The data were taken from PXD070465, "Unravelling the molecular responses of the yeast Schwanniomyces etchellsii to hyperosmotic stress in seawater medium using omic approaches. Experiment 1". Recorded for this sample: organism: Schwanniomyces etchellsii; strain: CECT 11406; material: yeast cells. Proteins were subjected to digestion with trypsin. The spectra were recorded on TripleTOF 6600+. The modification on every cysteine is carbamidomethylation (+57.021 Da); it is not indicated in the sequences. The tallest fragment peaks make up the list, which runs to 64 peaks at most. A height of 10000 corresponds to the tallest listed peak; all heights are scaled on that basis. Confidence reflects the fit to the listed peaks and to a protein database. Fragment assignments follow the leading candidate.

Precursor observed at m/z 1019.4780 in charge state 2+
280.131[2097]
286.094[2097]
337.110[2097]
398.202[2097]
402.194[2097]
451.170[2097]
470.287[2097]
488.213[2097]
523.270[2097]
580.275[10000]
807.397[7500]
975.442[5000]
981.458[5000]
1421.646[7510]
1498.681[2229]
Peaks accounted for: 580.275 (y5) | 807.397 (y7 +NI) | 1421.646 (y13) | 975.442 (y9-H2O) | 398.202 (b4-H2O) | 1498.681 (b15-NH3)
Ranking: {"SQSISNLNNSADNIGDFNK": "60%", "other": "40%"}
Neutral mass: 2036.941 Da